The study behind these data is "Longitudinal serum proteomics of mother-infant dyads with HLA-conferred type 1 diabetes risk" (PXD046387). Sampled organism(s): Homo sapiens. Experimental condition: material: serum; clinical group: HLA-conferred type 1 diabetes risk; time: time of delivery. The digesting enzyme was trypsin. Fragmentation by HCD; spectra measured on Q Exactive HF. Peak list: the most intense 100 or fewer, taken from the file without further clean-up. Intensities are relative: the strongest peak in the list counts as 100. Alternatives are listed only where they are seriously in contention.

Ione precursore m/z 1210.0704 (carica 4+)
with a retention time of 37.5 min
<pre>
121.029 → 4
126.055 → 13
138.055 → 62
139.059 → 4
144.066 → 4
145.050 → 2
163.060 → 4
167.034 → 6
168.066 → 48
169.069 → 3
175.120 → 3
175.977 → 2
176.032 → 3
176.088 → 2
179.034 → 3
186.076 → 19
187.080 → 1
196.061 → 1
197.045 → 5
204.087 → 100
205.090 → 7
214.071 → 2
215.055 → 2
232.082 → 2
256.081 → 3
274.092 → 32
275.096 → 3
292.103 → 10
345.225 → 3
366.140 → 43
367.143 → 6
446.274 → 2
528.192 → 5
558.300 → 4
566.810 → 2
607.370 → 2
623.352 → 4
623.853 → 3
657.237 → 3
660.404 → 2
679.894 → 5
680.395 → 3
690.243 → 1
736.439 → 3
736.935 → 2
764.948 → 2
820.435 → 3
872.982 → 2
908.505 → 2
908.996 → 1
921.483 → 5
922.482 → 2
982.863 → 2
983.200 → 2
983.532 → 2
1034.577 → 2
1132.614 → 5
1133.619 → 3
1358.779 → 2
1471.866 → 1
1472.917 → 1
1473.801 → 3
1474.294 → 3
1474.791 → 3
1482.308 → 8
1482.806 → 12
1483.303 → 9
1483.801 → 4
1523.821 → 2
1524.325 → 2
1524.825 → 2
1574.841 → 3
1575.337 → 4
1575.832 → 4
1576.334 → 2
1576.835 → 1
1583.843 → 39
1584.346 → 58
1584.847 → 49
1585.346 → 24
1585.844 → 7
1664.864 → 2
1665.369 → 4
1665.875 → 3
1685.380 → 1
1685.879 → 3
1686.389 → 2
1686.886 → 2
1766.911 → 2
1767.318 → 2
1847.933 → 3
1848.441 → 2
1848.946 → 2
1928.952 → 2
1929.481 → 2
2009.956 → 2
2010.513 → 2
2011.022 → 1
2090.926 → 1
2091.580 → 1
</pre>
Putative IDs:
#1 LSLHRPALEDLLLGSEAN[Glycan:HexNAc3Hex6NeuAc1]LTC[Carbamidomethyl]TLTGLR selected as M+1 (0.90)
PTMs: an N-glycan of composition HexNAc3Hex6NeuAc1 on N18 and carbamidomethylation on C21
Molecular formula: C199H335N41O94S
Monoisotopic mass: 4835.2415 Da
Explained intensity: 82%
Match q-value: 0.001
Marked peaks: HexNAc oxonium 204.087 | HexNAc fragment oxonium 138.055 | Y1++ isotope 1584.346 | Y1++ 2nd isotope 1584.847 | HexNAc-2H2O oxonium 168.066 | HexHexNAc oxonium 366.140 | Y1++ 1583.843 | NeuAc-H2O oxonium 274.092 | Y1++ 3rd isotope 1585.346 | HexNAc-H2O oxonium 186.076 | Y0++ isotope 1482.806 | NeuAc oxonium 292.103 | Y0++ 2nd isotope 1483.303 | Y0++ 1482.308 | HexNAc oxonium isotope 205.090 | HexHexNAc oxonium isotope 367.143 | y8+ 921.483 | Hex2HexNAc oxonium 528.192 | b10+ 1132.614 | b12++ 679.894 | Y0++ 3rd isotope 1483.801 | b10-NH3++ 558.300 | HexNAc fragment oxonium 144.066 | b11++ 623.352 | HexNAc fragment oxonium isotope 139.059 | HexHexNAcNeuAc oxonium 657.237 | HexNAc-2H2O oxonium isotope 169.069 | b12++ isotope 680.395 | NeuAc-H2O oxonium isotope 275.096 | Y2++ isotope 1685.879 | y7+ 820.435 | b13++ 736.439 | y3+ 345.225 | y1+ 175.120 | b10+ isotope 1133.619 | b11++ isotope 623.853 | b10++ 566.810 | Y2++ 2nd isotope 1686.389 | y4+ 446.274 | y8+ isotope 922.482 | y9+ 1034.577 | b13++ isotope 736.935 | b12+ 1358.779 | b5+ 607.370 | b17++ 908.505 | y6+ 660.404 | b16++ 872.982 | Y2++ 3rd isotope 1686.886 | b14++ 764.948 | HexNAc-H2O oxonium isotope 187.080 | b13+ 1471.866 | Y2++ 1685.380